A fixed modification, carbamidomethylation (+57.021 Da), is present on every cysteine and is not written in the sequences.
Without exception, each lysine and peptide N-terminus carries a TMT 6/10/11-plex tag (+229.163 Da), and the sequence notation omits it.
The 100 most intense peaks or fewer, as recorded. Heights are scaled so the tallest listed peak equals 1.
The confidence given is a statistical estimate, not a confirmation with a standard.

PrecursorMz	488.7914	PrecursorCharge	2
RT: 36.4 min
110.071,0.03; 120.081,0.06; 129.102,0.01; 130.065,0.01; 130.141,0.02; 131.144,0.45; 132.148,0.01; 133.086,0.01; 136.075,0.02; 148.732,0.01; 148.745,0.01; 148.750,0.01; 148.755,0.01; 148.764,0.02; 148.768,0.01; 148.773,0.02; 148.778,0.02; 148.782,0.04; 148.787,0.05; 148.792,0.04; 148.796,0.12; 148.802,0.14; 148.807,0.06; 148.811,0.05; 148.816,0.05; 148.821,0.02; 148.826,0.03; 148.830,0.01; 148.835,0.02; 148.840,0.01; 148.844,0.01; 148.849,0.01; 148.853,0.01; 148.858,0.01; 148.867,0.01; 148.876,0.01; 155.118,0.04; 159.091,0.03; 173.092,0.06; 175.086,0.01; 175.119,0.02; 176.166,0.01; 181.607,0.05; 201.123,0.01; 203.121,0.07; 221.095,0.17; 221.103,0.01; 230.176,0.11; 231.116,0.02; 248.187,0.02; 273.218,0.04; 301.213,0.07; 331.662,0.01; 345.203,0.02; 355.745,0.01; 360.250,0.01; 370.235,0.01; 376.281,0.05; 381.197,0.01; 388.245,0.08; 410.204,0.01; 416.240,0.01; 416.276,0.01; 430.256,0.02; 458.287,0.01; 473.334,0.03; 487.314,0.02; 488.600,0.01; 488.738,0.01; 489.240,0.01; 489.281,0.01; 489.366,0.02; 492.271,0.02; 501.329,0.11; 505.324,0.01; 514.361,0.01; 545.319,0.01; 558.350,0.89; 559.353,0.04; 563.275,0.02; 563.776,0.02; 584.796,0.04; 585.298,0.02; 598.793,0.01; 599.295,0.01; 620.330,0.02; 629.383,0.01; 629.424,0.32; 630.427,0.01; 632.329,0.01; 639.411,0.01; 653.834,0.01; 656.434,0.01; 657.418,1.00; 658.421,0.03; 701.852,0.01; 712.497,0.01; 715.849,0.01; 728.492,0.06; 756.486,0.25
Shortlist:
1. ASLGVVMA: 95%
Modifications: only the fixed ones
Precursor mass error: +5.8 ppm
Intensity explained: 65%
Bond coverage: 6 of 7
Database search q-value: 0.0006
From protein: Phosphoribosylamine--glycine ligase (purD, Q8X612)
Position in protein: 330-337
Species: Escherichia coli
Neutral mass: 975.568 Da
Peptide ends: one end was not made by the enzyme
Residues the ladder does not order: M7-A8
Fragment annotation:
130.141  tag reporter
131.144  tag reporter
132.148  tag reporter M+1
221.095  y2
273.218  a1
301.213  b1
360.250  a2
370.235  b2-H2O
388.245  b2
473.334  a3
501.329  b3
558.350  b4
559.353  b4 M+1
629.424  a5
630.427  a5 M+1
639.411  b5-H2O
657.418  b5
658.421  b5 M+1
728.492  a6
756.486  b6

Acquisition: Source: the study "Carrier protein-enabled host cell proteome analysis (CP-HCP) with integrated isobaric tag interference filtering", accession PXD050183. Source organism: Escherichia coli. The protein sample was treated with trypsin for digestion. Peptides were fragmented with HCD and the spectra were recorded on Orbitrap Fusion.